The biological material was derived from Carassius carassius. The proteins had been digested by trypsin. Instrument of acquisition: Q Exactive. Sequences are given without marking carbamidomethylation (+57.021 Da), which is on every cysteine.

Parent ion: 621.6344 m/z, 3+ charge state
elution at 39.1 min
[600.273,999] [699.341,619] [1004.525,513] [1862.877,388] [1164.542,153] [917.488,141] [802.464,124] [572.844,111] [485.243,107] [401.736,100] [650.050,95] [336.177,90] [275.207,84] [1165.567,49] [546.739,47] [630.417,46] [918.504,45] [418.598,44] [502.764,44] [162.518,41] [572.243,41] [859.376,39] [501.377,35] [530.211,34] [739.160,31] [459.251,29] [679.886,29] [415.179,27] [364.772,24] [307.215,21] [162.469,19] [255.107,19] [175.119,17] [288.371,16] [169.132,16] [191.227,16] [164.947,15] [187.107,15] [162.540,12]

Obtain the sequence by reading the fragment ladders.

With a charge of 3+, the precursor at m/z 621.6344 amounts to 1861.881 Da as a neutral molecule.

y series, C-terminal residue first, counted from water plus a proton (19.018):
y2 275.207: +256.189 = a gap consistent with K + K
y4 501.377: +226.170 = a gap consistent with L/I + L/I
y5 630.417: +129.040 = E
y7 802.464: +172.047 = perhaps D + G (order unknown)
y8 917.488: +115.024 = a gap consistent with D
y9 1004.525: +87.037 = S
y10 1164.542: +160.017 = C(+57.02)
Whole peptide (MH+) minus the last y ion: 698.35 = an unresolved gap

Starting from a proton (1.007), the b series reads from the N-terminus:
b ion 485.243: +484.236 = an unresolved gap
b ion 600.273: +115.030 = D
b ion 699.341: +99.068 = V
b ion 859.376: +160.035 = C(+57.02)

Combined: {484.236}DVCS{115.024}{172.047}E{226.170}{256.189}. These steps give only the mass of each gap.

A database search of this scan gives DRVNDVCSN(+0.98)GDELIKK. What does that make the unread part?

- DRVN: calculated 484.239, observed 484.236
- N(+0.98): calculated 115.027, observed 115.024
- GD: calculated 172.048, observed 172.047
- LI: calculated 226.168, observed 226.170
- KK: calculated 256.190, observed 256.189
Total: 1861.884 Da calculated, 1861.881 Da from the precursor.

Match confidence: very strong
Assignments: 255.107 [b2-NH3], 275.207 [y2], 401.736 [y7^2+], 415.179 [int(GDEL)], 459.251 [y8^2+], 485.243 [b4], 501.377 [y4], 502.764 [y9^2+], 600.273 [b5], 630.417 [y5], 699.341 [b6], 802.464 [y7], 859.376 [b7], 917.488 [y8], 1004.525 [y9], 1164.542 [y10], 1862.877 [p]